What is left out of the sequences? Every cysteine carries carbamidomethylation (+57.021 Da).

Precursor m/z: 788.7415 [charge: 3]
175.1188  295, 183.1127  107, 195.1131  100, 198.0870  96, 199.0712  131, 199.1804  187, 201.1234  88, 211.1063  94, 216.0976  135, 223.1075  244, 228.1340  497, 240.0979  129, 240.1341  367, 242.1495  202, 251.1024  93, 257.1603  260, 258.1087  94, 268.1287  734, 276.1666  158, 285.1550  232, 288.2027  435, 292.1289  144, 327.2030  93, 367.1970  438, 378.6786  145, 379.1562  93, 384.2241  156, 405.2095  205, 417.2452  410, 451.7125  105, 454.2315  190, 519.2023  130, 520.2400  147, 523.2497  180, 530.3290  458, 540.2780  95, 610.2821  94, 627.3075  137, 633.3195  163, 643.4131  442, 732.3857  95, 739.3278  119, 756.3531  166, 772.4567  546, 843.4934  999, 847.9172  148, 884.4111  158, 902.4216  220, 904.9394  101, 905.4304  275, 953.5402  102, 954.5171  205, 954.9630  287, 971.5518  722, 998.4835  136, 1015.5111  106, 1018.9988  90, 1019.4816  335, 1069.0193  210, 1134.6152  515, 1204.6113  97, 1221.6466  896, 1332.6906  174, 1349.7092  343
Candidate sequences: unidentified

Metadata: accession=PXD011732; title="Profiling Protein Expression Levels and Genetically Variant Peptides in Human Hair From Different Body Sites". The sample material stems from Homo sapiens. The protease used was trypsin. The mass spectrometer used was Q Exactive, with HCD as the fragmentation method.